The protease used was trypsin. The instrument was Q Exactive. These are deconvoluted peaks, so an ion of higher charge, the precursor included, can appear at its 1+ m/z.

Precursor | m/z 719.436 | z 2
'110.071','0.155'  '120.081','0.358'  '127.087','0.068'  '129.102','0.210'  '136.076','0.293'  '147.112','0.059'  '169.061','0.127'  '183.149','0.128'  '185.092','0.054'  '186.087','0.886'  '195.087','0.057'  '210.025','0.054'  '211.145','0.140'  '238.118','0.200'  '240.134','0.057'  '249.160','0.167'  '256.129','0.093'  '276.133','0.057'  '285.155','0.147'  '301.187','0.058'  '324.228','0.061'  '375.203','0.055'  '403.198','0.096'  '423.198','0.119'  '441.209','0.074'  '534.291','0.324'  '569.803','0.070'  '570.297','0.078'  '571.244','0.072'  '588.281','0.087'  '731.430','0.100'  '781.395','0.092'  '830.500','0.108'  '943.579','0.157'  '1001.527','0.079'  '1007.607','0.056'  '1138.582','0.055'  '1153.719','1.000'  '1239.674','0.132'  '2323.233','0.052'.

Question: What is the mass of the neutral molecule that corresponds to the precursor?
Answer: That works out to 1436.857 Da: (m/z − 1.00728) × 2.

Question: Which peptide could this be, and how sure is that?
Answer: GQVPLLVIDDKIK - high

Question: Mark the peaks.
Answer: 129.102 -> y_1-H2O, 147.112 -> y_1, 169.061 -> b_2-NH3, 183.149 -> internal-PL-CO, 186.087 -> b_2, 211.145 -> internal-PL, 285.155 -> b_3, 324.228 -> internal-PLL, 731.430 -> y_6, 830.500 -> y_7, 943.579 -> y_8, 1153.719 -> y_10